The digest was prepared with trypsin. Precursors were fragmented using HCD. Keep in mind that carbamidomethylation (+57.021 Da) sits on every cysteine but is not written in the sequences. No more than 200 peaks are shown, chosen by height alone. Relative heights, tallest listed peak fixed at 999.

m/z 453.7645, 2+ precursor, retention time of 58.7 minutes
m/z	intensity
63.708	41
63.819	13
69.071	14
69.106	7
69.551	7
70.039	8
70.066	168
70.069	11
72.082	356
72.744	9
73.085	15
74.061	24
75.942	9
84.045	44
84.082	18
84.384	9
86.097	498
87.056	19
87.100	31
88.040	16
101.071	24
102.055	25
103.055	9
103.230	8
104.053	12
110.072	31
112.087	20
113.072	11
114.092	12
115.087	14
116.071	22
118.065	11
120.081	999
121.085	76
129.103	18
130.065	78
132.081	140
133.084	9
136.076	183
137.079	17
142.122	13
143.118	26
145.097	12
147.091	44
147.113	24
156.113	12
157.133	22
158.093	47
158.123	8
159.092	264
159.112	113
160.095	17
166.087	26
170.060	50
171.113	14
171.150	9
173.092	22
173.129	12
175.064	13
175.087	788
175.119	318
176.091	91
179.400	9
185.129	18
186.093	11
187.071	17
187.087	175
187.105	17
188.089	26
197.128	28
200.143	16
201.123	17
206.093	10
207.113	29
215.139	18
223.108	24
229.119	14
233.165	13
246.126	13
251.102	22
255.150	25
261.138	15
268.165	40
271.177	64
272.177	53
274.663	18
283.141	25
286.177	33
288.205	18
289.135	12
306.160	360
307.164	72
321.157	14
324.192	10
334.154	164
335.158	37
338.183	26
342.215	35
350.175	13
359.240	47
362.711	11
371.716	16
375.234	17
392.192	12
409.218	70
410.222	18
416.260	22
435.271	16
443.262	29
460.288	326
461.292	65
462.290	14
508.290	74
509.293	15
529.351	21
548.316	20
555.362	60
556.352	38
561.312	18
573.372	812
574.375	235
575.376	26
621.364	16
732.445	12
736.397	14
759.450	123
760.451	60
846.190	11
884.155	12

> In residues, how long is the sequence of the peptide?
Peptide length = 7 residues.

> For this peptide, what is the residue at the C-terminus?
Residue: arginine (R).

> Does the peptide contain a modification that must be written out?
No, none to report.

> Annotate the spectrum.
120.08 (imm. F), 573.37 (y5), 86.10 (imm. L/I), 306.16 (a2), 460.29 (y4), 175.12 (y1), 159.09 (imm. W), 574.38 (y5 iso1), 334.15 (b2), 759.45 (y6), 121.09 (imm. F iso1), 307.16 (a2 iso1), 461.29 (y4 iso1), 271.18 (y2-NH3), 760.45 (y6 iso1), 555.36 (y5-H2O), 158.09 (y1-NH3), 359.24 (y3), 268.17 (internal LTA-H2O), 335.16 (b2 iso1), 342.22 (y3-NH3), 286.18 (internal LTA), 87.10 (imm. L/I iso1), 443.26 (y4-NH3), 197.13 (internal LT-H2O), 575.38 (y5 iso2), 74.06 (imm. T), 173.09 (internal TA), 157.13 (internal AL-CO), 112.09 (imm. R-NH3), 288.21 (y2), 215.14 (internal LT), 185.13 (internal AL), 160.10 (imm. W iso1), 371.72 (y6-NH3^2+), 145.10 (internal TA-CO)

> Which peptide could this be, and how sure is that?
FWLTALR (prob. 0.99)